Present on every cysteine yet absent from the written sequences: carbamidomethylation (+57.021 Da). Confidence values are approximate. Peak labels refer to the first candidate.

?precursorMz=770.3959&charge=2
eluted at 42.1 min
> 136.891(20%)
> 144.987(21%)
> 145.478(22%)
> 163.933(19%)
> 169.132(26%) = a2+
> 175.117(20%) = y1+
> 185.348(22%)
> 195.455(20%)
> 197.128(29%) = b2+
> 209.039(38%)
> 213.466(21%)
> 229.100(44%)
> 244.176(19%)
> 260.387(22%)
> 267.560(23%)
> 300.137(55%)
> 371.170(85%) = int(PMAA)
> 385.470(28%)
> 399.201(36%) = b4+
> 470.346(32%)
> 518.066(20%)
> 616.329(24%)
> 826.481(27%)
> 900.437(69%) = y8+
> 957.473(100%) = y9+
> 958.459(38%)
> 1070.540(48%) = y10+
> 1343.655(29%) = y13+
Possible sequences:
1. VPMAAIGPQTEQAAR (90%)
Modified residues: none; Error: -6.7 ppm; Intensity explained: 46%; Bond coverage: 6 of 14; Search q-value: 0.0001; Species: Nitrospira moscoviensis

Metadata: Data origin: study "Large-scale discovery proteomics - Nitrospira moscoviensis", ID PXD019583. This sample is of Nitrospira moscoviensis origin. Sample conditions: run type: fraction series; strain: M-1; genome: NZ_CP011801.1; material: cells; medium: NOB mineral salts medium with nitrite; setting: membrane bioreactor, steady state; extract: soluble protein fraction, high pH reversed-phase fractionated; fraction: high pH fraction 4. enzyme=trypsin. Spectrometer: Q Exactive.